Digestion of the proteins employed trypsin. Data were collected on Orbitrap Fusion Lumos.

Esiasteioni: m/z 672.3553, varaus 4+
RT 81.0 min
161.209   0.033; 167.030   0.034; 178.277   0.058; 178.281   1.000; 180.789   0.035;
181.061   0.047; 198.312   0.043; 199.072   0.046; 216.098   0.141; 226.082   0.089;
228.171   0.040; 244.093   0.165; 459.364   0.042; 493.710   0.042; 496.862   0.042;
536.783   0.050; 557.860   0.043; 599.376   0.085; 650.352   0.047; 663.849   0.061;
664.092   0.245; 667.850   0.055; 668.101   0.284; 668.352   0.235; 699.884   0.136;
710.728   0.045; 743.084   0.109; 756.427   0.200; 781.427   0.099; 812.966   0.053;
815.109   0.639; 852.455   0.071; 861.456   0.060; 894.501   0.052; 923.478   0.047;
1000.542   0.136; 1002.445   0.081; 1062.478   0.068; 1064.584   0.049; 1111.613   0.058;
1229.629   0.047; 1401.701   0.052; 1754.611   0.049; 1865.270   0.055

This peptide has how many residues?
23 residues in total.

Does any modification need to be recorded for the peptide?
The answer is no.

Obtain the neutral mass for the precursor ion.
With 1.00728 as the proton mass, (m/z − 1.00728) × 4 = 2685.392 Da.

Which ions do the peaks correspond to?
599.376 [y5], 1111.613 [y9], 699.884 [y12++ +SSL], 756.427 [y13++ +I], 812.966 [y14++ +I], 894.501 [y15++ +Y], 1000.542 [y17++ +PD], 1064.584 [y18++ +K], 743.084 [y19+++ +V], 781.427 [y20+++ +D], 815.109 [y21+++ +T], 244.093 [b2 +NE], 1062.478 [b9], 226.082 [b2-H2O], 216.098 [a2], 667.850 [precursor-H2O++++], 668.101 [precursor-NH3++++], 228.171 [int VK], 668.352 [precursor-NH3++++ isotope]

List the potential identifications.
NETDVKPDYIISSLHDLFPILEK - 0.99

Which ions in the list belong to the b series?
b2 and b9.